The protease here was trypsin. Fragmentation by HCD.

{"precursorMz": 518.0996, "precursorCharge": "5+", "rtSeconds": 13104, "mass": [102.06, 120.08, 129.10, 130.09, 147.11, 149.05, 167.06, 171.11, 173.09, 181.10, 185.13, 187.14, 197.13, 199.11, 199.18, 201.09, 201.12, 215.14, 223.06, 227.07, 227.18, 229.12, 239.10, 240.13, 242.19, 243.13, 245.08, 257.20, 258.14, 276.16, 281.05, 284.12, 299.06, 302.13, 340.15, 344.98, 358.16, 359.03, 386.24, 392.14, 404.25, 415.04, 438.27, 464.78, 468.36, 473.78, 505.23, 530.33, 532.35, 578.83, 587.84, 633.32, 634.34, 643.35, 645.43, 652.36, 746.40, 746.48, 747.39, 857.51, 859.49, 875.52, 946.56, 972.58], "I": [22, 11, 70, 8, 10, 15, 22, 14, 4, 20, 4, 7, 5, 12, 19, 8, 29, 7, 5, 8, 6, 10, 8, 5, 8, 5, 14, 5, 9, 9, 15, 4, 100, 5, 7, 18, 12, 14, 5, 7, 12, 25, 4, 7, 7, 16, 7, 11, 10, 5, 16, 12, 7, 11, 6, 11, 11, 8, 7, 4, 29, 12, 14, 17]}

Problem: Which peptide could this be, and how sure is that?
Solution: LIKIFEDIPTLEDLAETLKKEK (confident)

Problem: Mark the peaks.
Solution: 147.11 y1, 276.16 y2, 404.25 y3, 532.35 y4, 645.43 y5, 746.48 y6, 875.52 y7, 438.27 y7^2+, 946.56 y8, 473.78 y8^2+, 530.33 y9^2+, 587.84 y10^2+, 652.36 y11^2+, 227.18 b2, 468.36 b4, 859.49 b7, 972.58 b8, 129.10 y1-18, 130.09 y1-17, 258.14 y2-18, 386.24 y3-18, 857.51 y7-18, 464.78 y8-18^2+, 578.83 y10-18^2+, 643.35 y11-18^2+, 199.18 a2, 284.12 int AET-18, 302.13 int AET, 340.15 int EDI-18, 358.16 int EDI, 392.14 int FED, 505.23 int IFED, 102.06 imm E, 120.08 imm F

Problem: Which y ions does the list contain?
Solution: y1, y2, y3, y4, y5, y6, y7, y8, y9, y10 and y11.